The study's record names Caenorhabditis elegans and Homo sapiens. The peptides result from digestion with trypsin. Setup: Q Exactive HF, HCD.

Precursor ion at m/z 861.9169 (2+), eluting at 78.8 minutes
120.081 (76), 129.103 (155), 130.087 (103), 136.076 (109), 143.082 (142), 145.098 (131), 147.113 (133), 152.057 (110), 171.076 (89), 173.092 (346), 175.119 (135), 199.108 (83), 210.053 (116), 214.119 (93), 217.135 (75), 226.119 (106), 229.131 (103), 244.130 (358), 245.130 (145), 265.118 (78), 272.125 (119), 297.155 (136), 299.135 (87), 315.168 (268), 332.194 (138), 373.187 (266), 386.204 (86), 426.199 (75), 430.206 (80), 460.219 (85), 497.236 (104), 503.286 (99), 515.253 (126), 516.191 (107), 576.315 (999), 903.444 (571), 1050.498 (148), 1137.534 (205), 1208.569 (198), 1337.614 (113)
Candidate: TAAAAEASFPSTDDVAAK, probability 0.99
Modified residues: none; Calculated mass: 1721.8108 Da; Error: +4.9 ppm; Intensity explained: 62%; Taxon: Caenorhabditis elegans; Precursor neutral mass: 1721.819 Da; Specificity: one end was not made by the enzyme
Explained peaks: {"immonium F": 120.081, "y1-H2O": 129.103, "y1-NH3": 130.087, "internal AA": 143.082, "a2": 145.098, "y1": 147.113, "b2": 173.092, "internal AAA": 214.119, "internal FP-CO": 217.135, "b3-H2O": 226.119, "b3": 244.130, "internal FP": 245.130, "internal AAE": 272.125, "b4-H2O": 297.155, "b4": 315.168, "b5": 386.204, "b6-H2O": 497.236, "y5": 503.286, "b6": 515.253, "internal PSTDD": 516.191, "y9": 903.444, "y10": 1050.498, "y11": 1137.534, "y12": 1208.569, "y13": 1337.614}